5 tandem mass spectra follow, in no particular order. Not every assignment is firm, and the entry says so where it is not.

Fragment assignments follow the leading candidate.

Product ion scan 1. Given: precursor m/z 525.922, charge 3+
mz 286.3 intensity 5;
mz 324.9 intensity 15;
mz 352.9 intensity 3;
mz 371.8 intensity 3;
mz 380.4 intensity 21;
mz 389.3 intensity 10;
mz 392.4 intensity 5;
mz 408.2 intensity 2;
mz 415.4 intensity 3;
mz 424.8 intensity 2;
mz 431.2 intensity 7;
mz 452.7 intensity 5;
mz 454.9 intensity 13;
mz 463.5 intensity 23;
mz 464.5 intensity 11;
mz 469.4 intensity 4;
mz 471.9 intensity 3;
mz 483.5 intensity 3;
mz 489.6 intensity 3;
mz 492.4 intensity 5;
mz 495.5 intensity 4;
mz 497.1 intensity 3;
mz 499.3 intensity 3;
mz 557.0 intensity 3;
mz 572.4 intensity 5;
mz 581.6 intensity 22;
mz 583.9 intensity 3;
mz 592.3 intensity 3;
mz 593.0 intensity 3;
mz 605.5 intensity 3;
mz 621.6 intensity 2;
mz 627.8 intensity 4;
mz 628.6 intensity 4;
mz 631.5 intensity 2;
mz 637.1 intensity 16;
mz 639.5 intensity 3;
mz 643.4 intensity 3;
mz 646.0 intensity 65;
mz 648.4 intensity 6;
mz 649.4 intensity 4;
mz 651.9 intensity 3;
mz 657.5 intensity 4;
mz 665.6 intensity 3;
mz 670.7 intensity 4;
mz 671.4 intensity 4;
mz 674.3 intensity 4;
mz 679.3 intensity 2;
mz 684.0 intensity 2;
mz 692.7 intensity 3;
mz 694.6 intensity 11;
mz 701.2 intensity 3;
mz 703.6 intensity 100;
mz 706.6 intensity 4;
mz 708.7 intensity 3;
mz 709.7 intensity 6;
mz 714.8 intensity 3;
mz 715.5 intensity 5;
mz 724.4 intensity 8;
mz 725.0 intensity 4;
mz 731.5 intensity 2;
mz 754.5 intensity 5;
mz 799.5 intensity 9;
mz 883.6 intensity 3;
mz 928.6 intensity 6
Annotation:
mz,ion
392.4,y4
463.5,y5 +A
648.4,y7 +GK
324.9,y7++
389.3,y8++ +E
581.6,y11++ +LRD
646.0,y12++ +E
703.6,y13++ +D
286.3,b2 +(cam)-LD
415.4,b3 +E
799.5,b6 +LRD
928.6,b7 +E
380.4,y8-H2O++
694.6,y13-H2O++
Likeliest peptide: (cam)-LDELRDEGKASSAK (fair)
Observed mass: 1574.744 Da

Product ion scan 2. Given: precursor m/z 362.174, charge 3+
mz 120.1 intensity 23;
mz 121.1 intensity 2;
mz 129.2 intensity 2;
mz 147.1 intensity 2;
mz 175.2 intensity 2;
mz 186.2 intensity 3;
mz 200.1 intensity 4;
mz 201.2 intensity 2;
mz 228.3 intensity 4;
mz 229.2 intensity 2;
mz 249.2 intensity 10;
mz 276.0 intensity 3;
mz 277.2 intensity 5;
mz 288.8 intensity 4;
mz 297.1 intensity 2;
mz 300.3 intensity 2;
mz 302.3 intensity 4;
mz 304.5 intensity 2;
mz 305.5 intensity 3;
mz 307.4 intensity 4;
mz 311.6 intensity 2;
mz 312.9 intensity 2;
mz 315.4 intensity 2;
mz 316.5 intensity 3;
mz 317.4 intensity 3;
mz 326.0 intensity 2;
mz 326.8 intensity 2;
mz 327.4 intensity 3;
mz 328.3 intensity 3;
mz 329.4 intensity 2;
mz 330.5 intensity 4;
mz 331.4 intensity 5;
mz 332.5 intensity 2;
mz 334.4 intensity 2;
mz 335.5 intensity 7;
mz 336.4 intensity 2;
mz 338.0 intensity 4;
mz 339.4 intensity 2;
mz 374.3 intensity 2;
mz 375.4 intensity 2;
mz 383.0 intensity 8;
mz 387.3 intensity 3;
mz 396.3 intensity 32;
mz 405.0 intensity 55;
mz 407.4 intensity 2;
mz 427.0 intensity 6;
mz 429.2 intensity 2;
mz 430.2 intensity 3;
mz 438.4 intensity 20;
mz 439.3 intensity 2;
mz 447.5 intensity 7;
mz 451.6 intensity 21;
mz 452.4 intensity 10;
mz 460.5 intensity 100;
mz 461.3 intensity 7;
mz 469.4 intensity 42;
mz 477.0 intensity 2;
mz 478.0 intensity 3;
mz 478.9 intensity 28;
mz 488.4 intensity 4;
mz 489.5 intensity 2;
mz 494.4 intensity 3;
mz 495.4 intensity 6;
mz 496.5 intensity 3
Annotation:
mz,ion
469.4,y7++
396.3,b6-H2O++ or y6-H2O++
120.1,immonium F
Likeliest peptide: FKFQEEEK (speculative)
Observed mass: 1083.500 Da

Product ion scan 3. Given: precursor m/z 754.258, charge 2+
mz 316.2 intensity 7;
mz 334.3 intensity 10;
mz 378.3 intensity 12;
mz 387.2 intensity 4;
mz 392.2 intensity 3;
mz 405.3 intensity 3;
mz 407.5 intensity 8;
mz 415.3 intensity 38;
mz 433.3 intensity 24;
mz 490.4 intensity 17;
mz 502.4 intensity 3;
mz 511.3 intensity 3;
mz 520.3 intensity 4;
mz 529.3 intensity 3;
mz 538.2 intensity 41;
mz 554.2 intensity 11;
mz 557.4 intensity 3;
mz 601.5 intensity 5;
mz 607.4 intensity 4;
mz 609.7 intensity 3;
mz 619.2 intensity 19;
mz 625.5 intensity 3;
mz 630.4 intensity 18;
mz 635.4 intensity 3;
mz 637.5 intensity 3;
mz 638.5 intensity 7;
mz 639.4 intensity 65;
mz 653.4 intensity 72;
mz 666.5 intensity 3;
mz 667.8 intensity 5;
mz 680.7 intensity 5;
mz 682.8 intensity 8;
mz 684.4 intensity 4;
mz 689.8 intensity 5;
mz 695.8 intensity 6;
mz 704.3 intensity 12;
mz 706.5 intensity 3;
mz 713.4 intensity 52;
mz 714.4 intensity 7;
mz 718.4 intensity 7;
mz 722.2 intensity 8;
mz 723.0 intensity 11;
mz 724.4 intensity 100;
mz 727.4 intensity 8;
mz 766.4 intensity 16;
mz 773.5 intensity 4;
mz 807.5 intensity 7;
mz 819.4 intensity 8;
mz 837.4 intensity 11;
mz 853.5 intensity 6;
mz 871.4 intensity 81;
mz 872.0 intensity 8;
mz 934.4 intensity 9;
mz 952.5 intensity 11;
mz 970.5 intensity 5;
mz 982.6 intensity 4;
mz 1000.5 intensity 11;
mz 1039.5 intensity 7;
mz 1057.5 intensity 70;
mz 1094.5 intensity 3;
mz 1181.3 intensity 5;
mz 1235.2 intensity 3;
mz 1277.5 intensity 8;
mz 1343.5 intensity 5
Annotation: none made
Likeliest peptide: unknown
Observed mass: 1506.501 Da

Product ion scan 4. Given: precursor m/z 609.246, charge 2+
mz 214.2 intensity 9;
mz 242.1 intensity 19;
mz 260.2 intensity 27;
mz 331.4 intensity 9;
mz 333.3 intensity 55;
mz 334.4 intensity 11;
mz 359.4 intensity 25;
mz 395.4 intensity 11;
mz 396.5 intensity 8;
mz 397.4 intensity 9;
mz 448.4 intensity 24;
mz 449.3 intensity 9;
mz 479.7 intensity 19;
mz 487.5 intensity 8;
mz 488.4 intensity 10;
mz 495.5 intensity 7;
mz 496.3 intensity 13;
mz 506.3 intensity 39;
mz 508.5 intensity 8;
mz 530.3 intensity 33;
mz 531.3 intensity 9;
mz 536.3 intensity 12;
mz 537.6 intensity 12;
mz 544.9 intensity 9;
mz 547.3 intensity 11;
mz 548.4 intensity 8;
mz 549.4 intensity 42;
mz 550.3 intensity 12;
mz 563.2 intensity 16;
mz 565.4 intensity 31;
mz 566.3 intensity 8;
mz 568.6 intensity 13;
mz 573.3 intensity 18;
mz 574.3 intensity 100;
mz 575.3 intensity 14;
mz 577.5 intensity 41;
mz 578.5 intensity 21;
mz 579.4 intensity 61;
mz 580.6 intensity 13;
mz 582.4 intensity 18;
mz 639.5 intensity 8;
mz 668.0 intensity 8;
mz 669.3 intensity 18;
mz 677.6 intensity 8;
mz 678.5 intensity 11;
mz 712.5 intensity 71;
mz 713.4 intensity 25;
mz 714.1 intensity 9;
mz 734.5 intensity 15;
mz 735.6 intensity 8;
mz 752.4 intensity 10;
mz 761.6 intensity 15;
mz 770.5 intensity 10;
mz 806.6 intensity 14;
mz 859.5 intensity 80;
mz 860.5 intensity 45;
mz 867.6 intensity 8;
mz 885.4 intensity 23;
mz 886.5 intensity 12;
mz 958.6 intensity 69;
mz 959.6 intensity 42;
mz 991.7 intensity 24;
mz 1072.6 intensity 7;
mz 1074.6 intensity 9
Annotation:
mz,ion
333.3,y2 +WK
448.4,y3 +D
549.4,y4 +T
712.5,y5 +Y
859.5,y6 +M(ox)
958.6,y7 +V
537.6,y8++ +D
260.2,b2 +(cam)-SD
359.4,b3 +V
506.3,b4 +M(ox)
669.3,b5 +Y
770.5,b6 +T
885.4,b7 +D
752.4,b6-H2O
449.3,y3 13C
550.3,y4 13C
713.4,y5 13C
860.5,y6 13C
886.5,b7 13C
959.6,y7 13C
Likeliest peptide: (cam)-SDVM(ox)YTDWK (tentative); or SD(cam)VM(ox)YTDWK (speculative)
Observed mass: 1216.477 Da

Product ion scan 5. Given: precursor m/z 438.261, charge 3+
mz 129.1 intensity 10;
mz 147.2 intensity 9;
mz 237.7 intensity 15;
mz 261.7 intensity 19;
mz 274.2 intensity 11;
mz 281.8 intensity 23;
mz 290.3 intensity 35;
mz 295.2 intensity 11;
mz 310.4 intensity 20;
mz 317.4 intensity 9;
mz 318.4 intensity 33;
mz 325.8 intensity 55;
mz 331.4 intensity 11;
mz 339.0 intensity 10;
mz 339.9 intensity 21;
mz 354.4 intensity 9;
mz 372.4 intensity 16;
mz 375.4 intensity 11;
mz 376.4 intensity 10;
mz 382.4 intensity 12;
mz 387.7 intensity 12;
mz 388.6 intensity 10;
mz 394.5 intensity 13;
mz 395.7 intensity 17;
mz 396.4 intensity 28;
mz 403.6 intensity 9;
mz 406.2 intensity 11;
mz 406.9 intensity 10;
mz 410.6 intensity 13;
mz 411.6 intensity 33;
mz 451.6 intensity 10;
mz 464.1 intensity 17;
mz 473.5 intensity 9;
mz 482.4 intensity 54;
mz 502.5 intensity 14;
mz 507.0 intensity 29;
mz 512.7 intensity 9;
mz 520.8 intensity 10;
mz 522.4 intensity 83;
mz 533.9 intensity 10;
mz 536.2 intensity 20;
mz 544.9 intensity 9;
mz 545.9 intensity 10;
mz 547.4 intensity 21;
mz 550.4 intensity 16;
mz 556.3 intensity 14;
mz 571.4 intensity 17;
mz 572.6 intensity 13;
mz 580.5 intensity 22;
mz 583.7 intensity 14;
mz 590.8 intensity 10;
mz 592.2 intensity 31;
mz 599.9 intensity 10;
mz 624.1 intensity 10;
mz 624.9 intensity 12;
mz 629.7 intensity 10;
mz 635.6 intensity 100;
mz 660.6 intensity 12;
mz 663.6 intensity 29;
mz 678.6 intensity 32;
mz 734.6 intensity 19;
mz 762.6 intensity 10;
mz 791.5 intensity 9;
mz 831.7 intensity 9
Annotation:
mz,ion
147.2,y1 +K
310.4,y2 +Y
522.4,y4 +VI
635.6,y5 +L
318.4,y5++
734.6,y6 +V
831.7,y7 +P
482.4,b5
290.3,b6++ +P
678.6,b7 +V
339.9,b7++
791.5,b8 +L
396.4,b8++
502.5,b10++ +VI
Likeliest peptide: KPGQAPVLVIYK (firm)
Intensity explained: 38%
Observed mass: 1311.761 Da
Termini: one end was not made by the enzyme

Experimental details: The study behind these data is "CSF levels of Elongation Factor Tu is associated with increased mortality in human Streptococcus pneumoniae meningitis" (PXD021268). The sample was taken from Homo sapiens. The sample was digested using trypsin. Tandem mass spectra were obtained on LTQ Orbitrap by means of CID fragmentation. Expect fragment mass errors of up to 0.5 m/z.